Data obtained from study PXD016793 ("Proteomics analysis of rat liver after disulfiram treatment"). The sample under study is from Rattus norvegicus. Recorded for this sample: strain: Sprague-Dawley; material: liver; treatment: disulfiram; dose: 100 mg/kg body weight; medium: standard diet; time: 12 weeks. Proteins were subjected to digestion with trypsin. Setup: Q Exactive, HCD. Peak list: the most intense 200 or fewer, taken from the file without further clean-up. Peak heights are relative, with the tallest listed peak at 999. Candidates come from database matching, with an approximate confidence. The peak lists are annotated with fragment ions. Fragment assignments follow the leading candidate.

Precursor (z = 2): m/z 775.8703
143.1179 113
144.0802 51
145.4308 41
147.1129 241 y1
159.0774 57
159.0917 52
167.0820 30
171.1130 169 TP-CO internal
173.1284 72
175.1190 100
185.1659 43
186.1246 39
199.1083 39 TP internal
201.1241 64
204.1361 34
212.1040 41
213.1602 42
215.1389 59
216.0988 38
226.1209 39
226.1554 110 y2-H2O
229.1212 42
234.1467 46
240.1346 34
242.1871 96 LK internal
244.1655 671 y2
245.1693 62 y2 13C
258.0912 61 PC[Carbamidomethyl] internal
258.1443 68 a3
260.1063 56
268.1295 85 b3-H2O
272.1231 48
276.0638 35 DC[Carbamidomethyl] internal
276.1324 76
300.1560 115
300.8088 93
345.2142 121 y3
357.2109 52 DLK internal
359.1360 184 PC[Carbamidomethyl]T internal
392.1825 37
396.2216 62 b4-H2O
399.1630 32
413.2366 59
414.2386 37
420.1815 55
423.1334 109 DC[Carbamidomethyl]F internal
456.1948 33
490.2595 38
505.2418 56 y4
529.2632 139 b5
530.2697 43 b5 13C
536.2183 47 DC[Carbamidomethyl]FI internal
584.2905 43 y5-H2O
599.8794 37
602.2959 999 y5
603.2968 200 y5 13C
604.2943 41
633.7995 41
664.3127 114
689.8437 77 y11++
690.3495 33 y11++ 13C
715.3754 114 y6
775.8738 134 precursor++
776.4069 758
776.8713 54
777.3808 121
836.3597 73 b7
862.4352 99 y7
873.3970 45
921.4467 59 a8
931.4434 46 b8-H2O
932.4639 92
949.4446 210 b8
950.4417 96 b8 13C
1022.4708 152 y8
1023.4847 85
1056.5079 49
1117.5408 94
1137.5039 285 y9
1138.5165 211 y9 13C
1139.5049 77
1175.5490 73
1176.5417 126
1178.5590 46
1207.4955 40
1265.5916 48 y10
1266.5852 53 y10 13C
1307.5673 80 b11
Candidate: GDLKDC[Carbamidomethyl]FIPC[Carbamidomethyl]TPK
Posterior probability: 0.99
Close rivals: none in contention
PTMs: carbamidomethylation on C6 and carbamidomethylation on C10 | Monoisotopic mass: 1549.7269 Da | Precursor mass error: -0.5 ppm | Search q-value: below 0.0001 | From protein: C-1-tetrahydrofolate synthase, cytoplasmic (Mthfd1, P27653) | Location: 138-150 | Stretches of unproven order: G1-D2